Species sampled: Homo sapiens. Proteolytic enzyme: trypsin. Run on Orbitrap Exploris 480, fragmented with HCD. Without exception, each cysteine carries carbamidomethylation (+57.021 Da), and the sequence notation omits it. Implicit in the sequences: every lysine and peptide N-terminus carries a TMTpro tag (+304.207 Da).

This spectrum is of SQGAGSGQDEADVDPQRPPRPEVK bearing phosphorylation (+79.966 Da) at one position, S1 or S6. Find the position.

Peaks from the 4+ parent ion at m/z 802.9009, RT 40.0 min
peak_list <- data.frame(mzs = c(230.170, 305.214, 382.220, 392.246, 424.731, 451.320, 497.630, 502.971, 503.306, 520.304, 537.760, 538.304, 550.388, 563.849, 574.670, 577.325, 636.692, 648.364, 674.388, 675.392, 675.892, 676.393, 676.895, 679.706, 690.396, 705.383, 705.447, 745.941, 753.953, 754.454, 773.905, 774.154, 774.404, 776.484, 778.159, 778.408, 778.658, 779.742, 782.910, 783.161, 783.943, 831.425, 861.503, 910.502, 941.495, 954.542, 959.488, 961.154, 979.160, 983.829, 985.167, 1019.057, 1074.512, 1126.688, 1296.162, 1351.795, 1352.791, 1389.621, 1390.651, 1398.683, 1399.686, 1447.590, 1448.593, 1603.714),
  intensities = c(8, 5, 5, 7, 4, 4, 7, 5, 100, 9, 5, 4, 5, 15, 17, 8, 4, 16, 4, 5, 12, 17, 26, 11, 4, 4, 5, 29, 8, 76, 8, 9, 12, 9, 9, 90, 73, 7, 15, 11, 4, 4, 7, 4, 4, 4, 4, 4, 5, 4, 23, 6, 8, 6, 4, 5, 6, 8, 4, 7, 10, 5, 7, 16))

The position is S6, as in SQGAGS[Phospho]GQDEADVDPQRPPRPEVK. S6 accounts for b(2) at 520.304, b(3) at 577.325 and b(4) at 648.364, which S1 cannot do.

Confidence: 0.99
Fragment ions: intact tag = 305.21; internal-PQR = 382.22; b(1) = 392.25; y(1) = 451.32; y(10)+++ = 503.31; b(2) = 520.30; y(2) = 550.39; y(7)++ = 563.85; y(12)+++ = 574.67; b(3) = 577.33; y(14)+++ = 636.69; b(4) = 648.36; y(15)+++ = 679.71; b(5) = 705.38; y(10)-NH3++ = 745.94; y(10)++ = 754.45; b(6)-H3PO4 = 774.40; y(4) = 776.48; parent-H3PO4++++ = 778.41; parent-H3PO4++++ iso1 = 778.66; y(18)+++ = 779.74; b(7)-H3PO4 = 831.43; y(12)++ = 861.50; y(13)-NH3++ = 910.50; y(14)++ = 954.54; b(8)-H3PO4 = 959.49; y(15)++ = 1019.06; b(9)-H3PO4 = 1074.51; y(7) = 1126.69; y(22)-H3PO4++ = 1296.16; b(12)-H3PO4 = 1389.62; b(14)-H3PO4 = 1603.71